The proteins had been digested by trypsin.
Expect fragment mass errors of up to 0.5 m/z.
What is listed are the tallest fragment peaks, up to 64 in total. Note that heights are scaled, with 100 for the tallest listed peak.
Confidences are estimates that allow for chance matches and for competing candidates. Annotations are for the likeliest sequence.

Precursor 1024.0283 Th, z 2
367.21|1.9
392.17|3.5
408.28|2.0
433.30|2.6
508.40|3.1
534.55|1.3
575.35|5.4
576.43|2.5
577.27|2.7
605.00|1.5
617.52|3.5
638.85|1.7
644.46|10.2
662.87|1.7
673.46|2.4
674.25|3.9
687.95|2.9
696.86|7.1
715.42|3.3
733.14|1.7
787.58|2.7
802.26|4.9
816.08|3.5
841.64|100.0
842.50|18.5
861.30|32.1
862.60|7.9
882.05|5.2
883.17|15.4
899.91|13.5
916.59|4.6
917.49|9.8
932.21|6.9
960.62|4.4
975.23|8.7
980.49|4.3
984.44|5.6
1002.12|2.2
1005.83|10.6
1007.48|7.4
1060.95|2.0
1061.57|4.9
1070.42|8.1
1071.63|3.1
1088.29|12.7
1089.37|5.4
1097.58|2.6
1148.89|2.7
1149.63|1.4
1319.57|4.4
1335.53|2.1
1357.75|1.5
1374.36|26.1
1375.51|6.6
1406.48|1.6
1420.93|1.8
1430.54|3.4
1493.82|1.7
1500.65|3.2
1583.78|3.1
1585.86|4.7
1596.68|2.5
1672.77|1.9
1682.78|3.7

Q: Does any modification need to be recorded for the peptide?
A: Yep: phosphorylation on T3.

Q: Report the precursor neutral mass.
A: First m/z − 1.00728, then × 2: 2046.042 Da.

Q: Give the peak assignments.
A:
  617.52 y6
  861.30 y8 +PF
  960.62 y9 +V
  1061.57 y10 +T
  1374.36 y13 +PES
  687.95 y13²⁺
  841.64 y16²⁺ +PPL
  1430.54 b13
  883.17 y17-H3PO4²⁺
  575.35 b6-H3PO4
  1070.42 b10-NH3
  1088.29 b11-H3PO4
  975.23 parent-H3PO4²⁺
  576.43 b6-H3PO4 13C
  1089.37 b11-H3PO4 13C
  1375.51 y13 13C

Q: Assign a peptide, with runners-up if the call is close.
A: AIT[+79.9663]PPLPESTVPFSNGVLK - very strong

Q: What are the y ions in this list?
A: y6, y8, y9, y10, y13 and y16.